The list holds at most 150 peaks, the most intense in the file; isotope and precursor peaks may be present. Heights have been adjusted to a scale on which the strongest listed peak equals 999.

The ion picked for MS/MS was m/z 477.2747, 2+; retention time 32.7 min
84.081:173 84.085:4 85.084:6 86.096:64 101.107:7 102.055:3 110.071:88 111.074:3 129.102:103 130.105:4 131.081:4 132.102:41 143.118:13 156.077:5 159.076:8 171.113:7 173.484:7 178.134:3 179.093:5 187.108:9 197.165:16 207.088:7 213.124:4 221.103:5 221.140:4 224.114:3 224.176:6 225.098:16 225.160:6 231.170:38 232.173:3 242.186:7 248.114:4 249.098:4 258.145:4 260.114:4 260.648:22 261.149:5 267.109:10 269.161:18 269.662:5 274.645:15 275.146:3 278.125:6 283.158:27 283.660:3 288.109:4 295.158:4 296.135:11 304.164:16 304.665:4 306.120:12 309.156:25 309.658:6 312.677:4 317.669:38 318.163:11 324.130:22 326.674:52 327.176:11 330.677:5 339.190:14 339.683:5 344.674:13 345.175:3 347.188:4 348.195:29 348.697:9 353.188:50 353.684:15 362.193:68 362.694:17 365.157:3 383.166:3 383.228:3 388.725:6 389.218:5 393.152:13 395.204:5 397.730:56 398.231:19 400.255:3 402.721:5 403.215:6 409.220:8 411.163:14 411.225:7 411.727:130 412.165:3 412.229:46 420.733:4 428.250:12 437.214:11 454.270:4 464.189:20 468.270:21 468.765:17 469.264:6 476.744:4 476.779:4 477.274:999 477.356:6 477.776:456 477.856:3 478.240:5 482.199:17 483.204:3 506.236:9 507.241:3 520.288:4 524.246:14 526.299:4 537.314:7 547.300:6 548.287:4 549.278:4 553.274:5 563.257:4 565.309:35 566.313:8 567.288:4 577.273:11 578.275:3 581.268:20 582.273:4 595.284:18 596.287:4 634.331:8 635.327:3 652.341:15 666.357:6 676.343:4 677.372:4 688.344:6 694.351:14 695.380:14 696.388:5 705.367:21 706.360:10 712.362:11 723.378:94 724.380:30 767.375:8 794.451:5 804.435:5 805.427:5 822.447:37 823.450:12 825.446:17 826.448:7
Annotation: 132.102 = y(1) +L | 231.170 = y(2) +V | 526.299 = y(5) +HSA | 712.362 = y(7) +GE | 825.446 = y(8) +L | 242.186 = b(2) +KL | 428.250 = b(4) +GE | 565.309 = b(5) +H | 283.158 = b(5)^2 | 652.341 = b(6) +S | 326.674 = b(6)^2 | 723.378 = b(7) +A | 362.193 = b(7)^2 | 822.447 = b(8) +V | 411.727 = b(8)^2 | 694.351 = y(7)-18 | 224.176 = b(2)-18 | 225.160 = b(2)-17 | 411.225 = b(4)-17 | 547.300 = b(5)-18 | 548.287 = b(5)-17 | 274.645 = b(5)-17^2 | 634.331 = b(6)-18 | 317.669 = b(6)-18^2 | 318.163 = b(6)-17^2 | 705.367 = b(7)-18 | 353.188 = b(7)-18^2 | 353.684 = b(7)-17^2 | 804.435 = b(8)-18 | 805.427 = b(8)-17 | 402.721 = b(8)-18^2 | 403.215 = b(8)-17^2 | 101.107 = a(1) | 400.255 = a(4) | 537.314 = a(5) | 695.380 = a(7) | 794.451 = a(8) | 468.270 = precursor-18^2 | 468.765 = precursor-17^2 | 477.274 = precursor^2 | 131.081 = int(SA-28) | 143.118 = int(LG-28) | 159.076 = int(SA) | 171.113 = int(LG) | 207.088 = int(HS-18) | 225.098 = int(HS) | 249.098 = int(EH-18) | 258.145 = int(SAV) | 267.109 = int(EH) | 278.125 = int(HSA-18) | 296.135 = int(HSA) | 306.120 = int(GEH-18) | 324.130 = int(GEH) | 395.204 = int(HSAV) | 411.163 = int(GEHS) | 437.214 = int(LGEH) | 84.081 = imm K-17 | 86.096 = imm L/I | 102.055 = imm E | 110.071 = imm H | 85.084 = imm K-17 M+1 | 111.074 = imm H M+1 | 232.173 = y(2) M+1 | 275.146 = b(5)-17^2 M+1 | 283.660 = b(5)^2 M+1 | 327.176 = b(6)^2 M+1 | 362.694 = b(7)^2 M+1 | 412.165 = int(GEHS) M+1 | 412.229 = b(8)^2 M+1 | 469.264 = precursor-17^2 M+1 | 477.776 = precursor^2 M+1 | 566.313 = b(5) M+1 | 696.388 = a(7) M+1 | 724.380 = b(7) M+1 | 823.450 = b(8) M+1 | 826.448 = y(8) M+1
Possible peptides:
1) KLGEHSAVL	99%
Theoretical neutral mass: 952.5342 Da | Share of listed intensity explained: 81% | Bonds covered: 7 of 8 | Protein match: Paired box protein Pax-7 (PAX7, P23759) | Position in protein: 486-494 | Species: Homo sapiens | Precursor neutral mass: 952.535 Da | Order taken from the database: G3-E4

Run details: The sample was prepared from Homo sapiens. Recorded for this sample: run type: fraction series; strain: SK-N-MC expressing HLA-A*02:01; material: cells; health: Ewing sarcoma; treatment: interferon gamma; dose: 100 IU/mL; time: 24 h; extract: HLA class I peptides (bb7.2 immunoprecipitation); fraction: 5. Protease digestion: not performed. Spectra were recorded on Orbitrap Fusion using HCD fragmentation.